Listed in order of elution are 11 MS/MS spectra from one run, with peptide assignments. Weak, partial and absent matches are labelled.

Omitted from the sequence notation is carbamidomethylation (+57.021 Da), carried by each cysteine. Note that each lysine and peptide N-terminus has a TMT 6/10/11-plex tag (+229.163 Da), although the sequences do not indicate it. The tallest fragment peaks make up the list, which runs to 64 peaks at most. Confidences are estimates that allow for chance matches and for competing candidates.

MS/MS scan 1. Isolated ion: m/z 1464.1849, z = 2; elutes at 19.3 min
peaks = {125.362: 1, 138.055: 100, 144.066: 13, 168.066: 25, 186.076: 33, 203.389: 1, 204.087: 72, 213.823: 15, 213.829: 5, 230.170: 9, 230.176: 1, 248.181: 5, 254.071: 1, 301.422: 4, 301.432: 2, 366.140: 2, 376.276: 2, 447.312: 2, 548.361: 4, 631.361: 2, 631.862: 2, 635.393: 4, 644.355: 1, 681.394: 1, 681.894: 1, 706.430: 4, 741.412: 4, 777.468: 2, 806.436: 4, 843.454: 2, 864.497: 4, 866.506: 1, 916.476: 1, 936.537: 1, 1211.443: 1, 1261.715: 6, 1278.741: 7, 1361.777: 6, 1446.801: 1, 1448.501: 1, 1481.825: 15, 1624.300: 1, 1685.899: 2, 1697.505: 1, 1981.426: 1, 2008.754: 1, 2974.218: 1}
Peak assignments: y1 at 376.276; y2 at 447.312; y3 at 548.361; y4 at 635.393; y5 at 706.430; y6 at 777.468; y7 at 864.497; b5 at 644.355; HexNAc fragment oxonium at 138.055; HexNAc fragment oxonium at 144.066; HexNAc-2H2O oxonium at 168.066; HexNAc-H2O oxonium at 186.076; HexNAc oxonium at 204.087; HexHexNAc oxonium at 366.140; Y1++ at 741.412; Y0 at 1278.741; Y1 at 1481.825; tag ion at 230.170
Leading candidate: NASAASTAK carrying about 1648 Da of N-glycan of unsettled composition, taking the precursor as the M+1 isotope peak [0.90]

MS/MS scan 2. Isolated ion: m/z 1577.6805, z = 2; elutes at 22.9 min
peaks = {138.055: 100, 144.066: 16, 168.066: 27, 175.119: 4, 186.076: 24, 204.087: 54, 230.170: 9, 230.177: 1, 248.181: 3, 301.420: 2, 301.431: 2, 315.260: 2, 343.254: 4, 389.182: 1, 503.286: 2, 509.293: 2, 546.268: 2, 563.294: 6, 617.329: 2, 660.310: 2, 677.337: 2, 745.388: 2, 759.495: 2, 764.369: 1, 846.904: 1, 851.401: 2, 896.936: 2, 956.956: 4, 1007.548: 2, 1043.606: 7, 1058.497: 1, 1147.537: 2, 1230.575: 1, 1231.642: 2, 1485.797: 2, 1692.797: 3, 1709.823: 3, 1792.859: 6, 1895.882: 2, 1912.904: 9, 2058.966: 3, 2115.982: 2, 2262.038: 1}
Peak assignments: y1 at 175.119; y4 at 563.294; y5 at 677.337; y6 at 764.369; y7 at 851.401; b1 at 343.254; b2 at 503.286; b3 at 617.329; b4 at 745.388; b8 at 1147.537; y4-NH3 at 546.268; y5-NH3 at 660.310; a1 at 315.260; HexNAc fragment oxonium at 138.055; HexNAc fragment oxonium at 144.066; HexNAc-2H2O oxonium at 168.066; HexNAc-H2O oxonium at 186.076; HexNAc oxonium at 204.087; Y1++ at 956.956; Y2++ at 1058.497; Y0 at 1709.823; Y1 at 1912.904; Y1+Fuc at 2058.966; Y2 at 2115.982; Y2+Fuc at 2262.038; internal-PYQ at 389.182; tag ion at 230.170
Leading candidate: ICNQN[+1444.5339]SSNPYQR [0.90]
Explained intensity: 88% | Species: Mus musculus

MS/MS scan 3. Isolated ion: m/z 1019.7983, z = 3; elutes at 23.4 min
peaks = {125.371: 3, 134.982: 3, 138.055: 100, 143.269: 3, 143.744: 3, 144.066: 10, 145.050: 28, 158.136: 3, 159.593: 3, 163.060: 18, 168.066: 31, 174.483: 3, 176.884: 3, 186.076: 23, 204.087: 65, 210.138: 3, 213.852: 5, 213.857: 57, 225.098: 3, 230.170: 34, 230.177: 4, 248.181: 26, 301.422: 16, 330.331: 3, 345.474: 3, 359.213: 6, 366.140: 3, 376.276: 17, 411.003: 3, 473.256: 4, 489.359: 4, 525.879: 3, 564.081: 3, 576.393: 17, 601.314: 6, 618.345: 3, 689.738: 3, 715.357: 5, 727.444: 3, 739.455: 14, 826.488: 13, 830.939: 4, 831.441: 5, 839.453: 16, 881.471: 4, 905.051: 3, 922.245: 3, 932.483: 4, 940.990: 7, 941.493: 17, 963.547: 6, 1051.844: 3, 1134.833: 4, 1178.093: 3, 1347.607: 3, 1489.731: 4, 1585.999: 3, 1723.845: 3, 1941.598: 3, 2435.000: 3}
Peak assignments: y1 at 376.276; y2 at 489.359; y3 at 576.393; y4 at 739.455; y5 at 826.488; y6 at 963.547; b1 at 359.213; b2 at 473.256; b3 at 601.314; b4 at 715.357; HexNAc fragment oxonium at 138.055; HexNAc fragment oxonium at 144.066; HexNAc-2H2O oxonium at 168.066; HexNAc-H2O oxonium at 186.076; HexNAc oxonium at 204.087; HexHexNAc oxonium at 366.140; Y0++ at 839.453; Y1++ at 940.990; internal-HS at 225.098; tag ion at 230.170; Y1++ iso1 at 941.493
Leading candidate: ENQN[+1378.4757]HSYSLK via the M+1 peak [0.90]
Explained intensity: 61% | Species: Mus musculus

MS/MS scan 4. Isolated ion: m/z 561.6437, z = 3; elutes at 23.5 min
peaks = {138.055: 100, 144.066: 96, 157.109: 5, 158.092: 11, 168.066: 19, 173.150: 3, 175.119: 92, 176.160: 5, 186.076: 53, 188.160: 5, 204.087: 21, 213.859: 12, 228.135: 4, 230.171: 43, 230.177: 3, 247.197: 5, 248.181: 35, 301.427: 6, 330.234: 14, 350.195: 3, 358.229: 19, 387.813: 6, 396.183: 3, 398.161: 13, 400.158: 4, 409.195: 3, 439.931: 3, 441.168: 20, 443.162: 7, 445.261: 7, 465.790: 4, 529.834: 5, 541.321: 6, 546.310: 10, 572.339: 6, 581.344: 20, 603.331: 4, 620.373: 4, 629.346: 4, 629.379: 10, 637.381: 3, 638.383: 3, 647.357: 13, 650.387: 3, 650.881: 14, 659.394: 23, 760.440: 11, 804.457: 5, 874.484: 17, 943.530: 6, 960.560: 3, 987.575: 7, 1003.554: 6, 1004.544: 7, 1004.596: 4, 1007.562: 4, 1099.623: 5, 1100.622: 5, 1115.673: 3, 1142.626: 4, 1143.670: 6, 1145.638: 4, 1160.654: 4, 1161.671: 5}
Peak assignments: y1 at 175.119; y8 at 960.560; b1 at 358.229; b2 at 445.261; b3 at 546.310; b4 at 647.357; b5 at 760.440; b6 at 874.484; b7 at 987.575; b8 at 1143.670; b8++ at 572.339; y1-H2O at 157.109; y1-NH3 at 158.092; y4-NH3 at 541.321; y8-NH3 at 943.530; b4-H2O at 629.346; a1 at 330.234; a8 at 1115.673; HexNAc fragment oxonium at 138.055; HexNAc fragment oxonium at 144.066; HexNAc-2H2O oxonium at 168.066; HexNAc-H2O oxonium at 186.076; HexNAc oxonium at 204.087; Y0+++ at 439.931; Y0++ at 659.394; internal-LN at 228.135; tag ion at 230.171
Leading candidate: QSTTLNLRR + O-linked sugar of composition HexNAc1Hex1 (+365.132 Da) (site open) [0.90]

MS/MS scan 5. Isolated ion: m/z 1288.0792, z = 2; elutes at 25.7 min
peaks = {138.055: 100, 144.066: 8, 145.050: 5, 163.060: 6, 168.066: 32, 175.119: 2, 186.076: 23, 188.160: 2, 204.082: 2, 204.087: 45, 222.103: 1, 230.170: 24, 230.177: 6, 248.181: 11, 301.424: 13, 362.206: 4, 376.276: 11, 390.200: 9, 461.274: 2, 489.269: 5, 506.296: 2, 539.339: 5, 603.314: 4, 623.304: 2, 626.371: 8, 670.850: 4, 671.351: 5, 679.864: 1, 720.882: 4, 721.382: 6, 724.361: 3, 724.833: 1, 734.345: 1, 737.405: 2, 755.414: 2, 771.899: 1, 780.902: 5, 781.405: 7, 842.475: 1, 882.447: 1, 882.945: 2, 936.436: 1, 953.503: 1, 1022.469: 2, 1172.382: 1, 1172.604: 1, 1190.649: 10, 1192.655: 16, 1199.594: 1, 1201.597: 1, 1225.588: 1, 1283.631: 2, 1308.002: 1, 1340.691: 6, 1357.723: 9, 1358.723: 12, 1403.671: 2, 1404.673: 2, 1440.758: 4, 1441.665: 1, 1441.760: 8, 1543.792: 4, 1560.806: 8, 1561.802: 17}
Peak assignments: y1 at 376.276; y2 at 539.339; y3 at 626.371; y4 at 755.414; b1 at 390.200; b2 at 489.269; b3 at 603.314; y4-H2O at 737.405; a1 at 362.206; a2 at 461.274; HexNAc fragment oxonium at 138.055; HexNAc fragment oxonium at 144.066; HexNAc-2H2O oxonium at 168.066; HexNAc-H2O oxonium at 186.076; HexNAc oxonium at 204.087; Y1++ at 780.902; Y2++ at 882.447; Y0 at 1357.723; Y1 at 1560.806; tag ion at 230.170; Y1++ iso1 at 781.405; Y2++ iso1 at 882.945; Y0 iso1 at 1358.723; Y1 iso1 at 1561.802
Leading candidate: CVN[+1216.4229]ESYK via the M+1 peak [0.90]
Explained intensity: 71% | Species: Mus musculus

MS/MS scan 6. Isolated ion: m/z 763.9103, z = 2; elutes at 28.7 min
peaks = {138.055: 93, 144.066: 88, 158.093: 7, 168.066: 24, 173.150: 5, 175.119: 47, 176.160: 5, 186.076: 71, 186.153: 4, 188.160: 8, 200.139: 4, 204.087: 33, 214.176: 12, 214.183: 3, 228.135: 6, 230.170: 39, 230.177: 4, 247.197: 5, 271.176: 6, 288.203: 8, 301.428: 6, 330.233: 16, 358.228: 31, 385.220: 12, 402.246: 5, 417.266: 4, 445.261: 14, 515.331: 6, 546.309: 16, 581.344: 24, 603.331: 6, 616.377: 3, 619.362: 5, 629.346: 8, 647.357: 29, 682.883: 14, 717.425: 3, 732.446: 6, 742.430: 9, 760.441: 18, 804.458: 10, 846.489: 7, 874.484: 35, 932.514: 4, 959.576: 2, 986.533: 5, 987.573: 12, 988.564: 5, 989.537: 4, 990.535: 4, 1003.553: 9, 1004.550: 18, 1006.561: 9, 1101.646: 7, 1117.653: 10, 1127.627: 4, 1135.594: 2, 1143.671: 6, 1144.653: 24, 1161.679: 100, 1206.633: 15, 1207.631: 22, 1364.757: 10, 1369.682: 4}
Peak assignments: y1 at 175.119; y2 at 288.203; y3 at 402.246; y4 at 515.331; y5 at 616.377; y6 at 717.425; y7 at 804.458; b1 at 358.228; b2 at 445.261; b3 at 546.309; b4 at 647.357; b5 at 760.441; b6 at 874.484; b7 at 987.573; y1-NH3 at 158.093; y2-NH3 at 271.176; y3-NH3 at 385.220; b4-H2O at 629.346; b5-H2O at 742.430; a1 at 330.233; a2 at 417.266; a4 at 619.362; a5 at 732.446; a6 at 846.489; a7 at 959.576; HexNAc fragment oxonium at 138.055; HexNAc fragment oxonium at 144.066; HexNAc-2H2O oxonium at 168.066; HexNAc-H2O oxonium at 186.076; HexNAc oxonium at 204.087; Y0++ at 581.344; Y1++ at 682.883; Y0 at 1161.679; Y1 at 1364.757; internal-LN-CO at 200.139; internal-LN at 228.135; tag ion at 230.170
Leading candidate: QSTTLNLR with O-linked sugar of composition HexNAc1Hex1 (+365.132 Da); the site is not settled [0.90]

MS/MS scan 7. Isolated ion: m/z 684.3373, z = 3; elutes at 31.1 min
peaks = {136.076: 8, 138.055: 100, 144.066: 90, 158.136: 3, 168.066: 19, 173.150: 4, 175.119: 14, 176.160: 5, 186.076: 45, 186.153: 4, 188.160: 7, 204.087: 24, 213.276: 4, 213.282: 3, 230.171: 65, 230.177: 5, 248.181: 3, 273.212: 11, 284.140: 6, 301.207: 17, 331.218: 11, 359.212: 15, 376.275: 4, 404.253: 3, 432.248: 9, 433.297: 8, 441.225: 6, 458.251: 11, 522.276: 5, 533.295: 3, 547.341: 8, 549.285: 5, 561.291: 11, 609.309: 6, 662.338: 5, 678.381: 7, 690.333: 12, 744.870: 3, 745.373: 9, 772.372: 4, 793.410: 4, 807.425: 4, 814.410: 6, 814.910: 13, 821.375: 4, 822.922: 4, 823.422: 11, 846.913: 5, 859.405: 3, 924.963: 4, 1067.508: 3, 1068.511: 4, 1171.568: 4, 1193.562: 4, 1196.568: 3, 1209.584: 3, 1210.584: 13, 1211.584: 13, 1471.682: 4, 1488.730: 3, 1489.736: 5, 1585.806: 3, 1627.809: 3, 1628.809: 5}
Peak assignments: y1 at 175.119; y3 at 458.251; b1 at 359.212; b2 at 522.276; b3 at 609.309; b4 at 772.372; b5 at 859.405; y3-NH3 at 441.225; a1 at 331.218; HexNAc fragment oxonium at 138.055; HexNAc fragment oxonium at 144.066; HexNAc-2H2O oxonium at 168.066; HexNAc-H2O oxonium at 186.076; HexNAc oxonium at 204.087; Y0++ at 822.922; internal-PW at 284.140; imm Y at 136.076; tag ion at 230.171
Leading candidate: EYSYSTARPWR with O-linked sugar of composition HexNAc2 (+406.159 Da); the site is not settled [0.90]

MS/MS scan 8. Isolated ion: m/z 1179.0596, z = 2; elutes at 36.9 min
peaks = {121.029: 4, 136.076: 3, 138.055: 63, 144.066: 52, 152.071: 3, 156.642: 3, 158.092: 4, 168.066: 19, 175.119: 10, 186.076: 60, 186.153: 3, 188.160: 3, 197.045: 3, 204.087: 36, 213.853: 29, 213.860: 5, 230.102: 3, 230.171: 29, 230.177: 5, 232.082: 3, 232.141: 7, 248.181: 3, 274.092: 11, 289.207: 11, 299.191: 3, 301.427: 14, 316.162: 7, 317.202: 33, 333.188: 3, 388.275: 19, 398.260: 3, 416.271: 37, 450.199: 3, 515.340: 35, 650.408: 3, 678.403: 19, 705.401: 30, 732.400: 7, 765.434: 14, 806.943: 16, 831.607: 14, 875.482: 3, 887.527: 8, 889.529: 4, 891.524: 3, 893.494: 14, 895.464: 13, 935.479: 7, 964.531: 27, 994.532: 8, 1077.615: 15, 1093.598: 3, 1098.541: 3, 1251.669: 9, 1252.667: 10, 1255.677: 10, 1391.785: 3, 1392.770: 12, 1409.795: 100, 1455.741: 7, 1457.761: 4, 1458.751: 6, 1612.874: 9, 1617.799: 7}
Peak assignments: y1 at 175.119; y2 at 232.141; y3 at 333.188; y7 at 732.400; y8 at 895.464; y9 at 994.532; y10 at 1093.598; b1 at 317.202; b2 at 416.271; b3 at 515.340; b4 at 678.403; b5 at 765.434; b6 at 893.494; b7 at 964.531; b8 at 1077.615; y1-NH3 at 158.092; y3-NH3 at 316.162; b2-H2O at 398.260; b6-H2O at 875.482; a1 at 289.207; a2 at 388.275; a4 at 650.408; HexNAc fragment oxonium at 138.055; HexNAc fragment oxonium at 144.066; HexNAc-2H2O oxonium at 168.066; HexNAc-H2O oxonium at 186.076; HexNAc oxonium at 204.087; NeuAc-H2O oxonium at 274.092; Y0++ at 705.401; Y1++ at 806.943; Y0 at 1409.795; Y1 at 1612.874; internal-YSQA at 450.199; imm Y at 136.076; tag ion at 230.171
Leading candidate: SVVYSQAITGR, carrying O-linked sugar of composition HexNAc1Hex1NeuAc2 (+947.323 Da) at an undetermined site [0.90]

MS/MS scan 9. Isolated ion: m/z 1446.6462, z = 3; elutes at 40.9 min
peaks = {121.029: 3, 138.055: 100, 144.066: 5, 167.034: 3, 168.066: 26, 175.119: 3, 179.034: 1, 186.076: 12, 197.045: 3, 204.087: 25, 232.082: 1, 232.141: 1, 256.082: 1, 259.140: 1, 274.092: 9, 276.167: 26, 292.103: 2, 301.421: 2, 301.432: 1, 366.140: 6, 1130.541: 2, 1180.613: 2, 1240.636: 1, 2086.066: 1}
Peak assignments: no ion series assigned
Leading candidate: not identified

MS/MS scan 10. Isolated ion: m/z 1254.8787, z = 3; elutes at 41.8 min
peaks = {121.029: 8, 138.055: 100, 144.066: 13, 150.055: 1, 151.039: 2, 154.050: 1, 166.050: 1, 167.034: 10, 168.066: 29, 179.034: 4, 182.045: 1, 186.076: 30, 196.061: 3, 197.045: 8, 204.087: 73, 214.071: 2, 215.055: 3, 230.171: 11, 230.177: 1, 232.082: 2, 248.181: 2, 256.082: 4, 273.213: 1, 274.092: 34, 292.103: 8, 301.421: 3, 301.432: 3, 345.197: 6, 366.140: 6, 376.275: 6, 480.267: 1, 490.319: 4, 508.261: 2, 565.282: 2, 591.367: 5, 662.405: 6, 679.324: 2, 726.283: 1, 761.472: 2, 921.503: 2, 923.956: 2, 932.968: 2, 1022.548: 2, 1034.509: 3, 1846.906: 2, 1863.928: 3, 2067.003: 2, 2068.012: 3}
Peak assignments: y1 at 376.275; y2 at 490.319; y3 at 591.367; y4 at 662.405; y5 at 761.472; y6 at 921.503; y7 at 1022.548; b1 at 345.197; b2 at 508.261; b3 at 565.282; b4 at 679.324; a2 at 480.267; HexNAc fragment oxonium at 138.055; HexNAc fragment oxonium at 144.066; HexNAc-2H2O oxonium at 168.066; HexNAc-H2O oxonium at 186.076; HexNAc oxonium at 204.087; HexHexNAc oxonium at 366.140; Y0 at 1863.928; Y1 at 2067.003; tag ion at 230.171; Y1 iso1 at 2068.012
Leading candidate: DYGNYTCVATNK, glycosylated (about 1899 Da of glycan, composition uncertain) [0.90]

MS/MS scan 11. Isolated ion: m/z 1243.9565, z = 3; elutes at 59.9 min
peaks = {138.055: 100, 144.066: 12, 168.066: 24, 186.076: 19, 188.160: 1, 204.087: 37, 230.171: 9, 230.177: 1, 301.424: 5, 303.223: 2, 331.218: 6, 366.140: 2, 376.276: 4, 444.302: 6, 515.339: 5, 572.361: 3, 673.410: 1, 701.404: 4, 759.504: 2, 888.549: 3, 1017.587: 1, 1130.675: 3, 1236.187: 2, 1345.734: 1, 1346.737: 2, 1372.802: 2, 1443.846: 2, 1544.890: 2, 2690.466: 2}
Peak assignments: no ion series assigned
Leading candidate: unassigned

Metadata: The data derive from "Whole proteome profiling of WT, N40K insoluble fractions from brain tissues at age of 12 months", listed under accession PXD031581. The biological source of the sample is Mus musculus. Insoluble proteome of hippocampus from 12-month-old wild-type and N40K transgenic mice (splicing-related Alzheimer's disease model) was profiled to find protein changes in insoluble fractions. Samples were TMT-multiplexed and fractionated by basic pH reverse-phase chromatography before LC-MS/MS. The sample: run type: fraction series; material: hippocampus; time: 12 months of age; extract: RIPA-insoluble fraction (8 M urea, 2% SDS); tmt mix: wild type and N40K transgenic; fraction: 35. Cleavage enzyme: trypsin. Note that the data were acquired on Q Exactive HF with HCD fragmentation.